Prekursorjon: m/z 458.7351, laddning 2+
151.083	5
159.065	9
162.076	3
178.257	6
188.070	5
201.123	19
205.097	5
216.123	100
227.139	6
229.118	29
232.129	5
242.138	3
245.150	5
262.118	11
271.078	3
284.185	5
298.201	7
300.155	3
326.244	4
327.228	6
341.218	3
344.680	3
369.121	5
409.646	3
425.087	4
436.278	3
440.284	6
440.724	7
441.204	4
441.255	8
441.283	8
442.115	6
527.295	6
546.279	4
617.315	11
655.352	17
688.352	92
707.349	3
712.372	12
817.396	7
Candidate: VEAARGAGW
Chance of being right: 99%
Chemical formula: C40H61N13O12; Mass error: -0.7 ppm; Matched intensity: 49%; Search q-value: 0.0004; Protein: Nicotinate-nucleotide pyrophosphorylase [carboxylating] (QPRT, Q15274); Protein positions: 122-130; Species: Homo sapiens; Precursor neutral mass: 915.456 Da
Annotation:
a2: 201.12
y1: 205.10
b2: 229.12
y2: 262.12
b3: 300.16
y7 2+: 344.68
b5: 527.30
y5: 546.28
y6: 617.32
b7: 655.35
y7: 688.35
b8: 712.37
y8: 817.40

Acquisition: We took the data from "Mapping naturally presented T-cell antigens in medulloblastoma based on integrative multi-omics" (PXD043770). Sample origin: Homo sapiens. Sample conditions: material: brain tumor tissue; clinical group: medulloblastoma; extract: HLA class I immunoprecipitation (W6/32). Measurement was carried out with no protease digestion. Instrument used: Orbitrap Fusion Lumos. Fragmentation used: CID.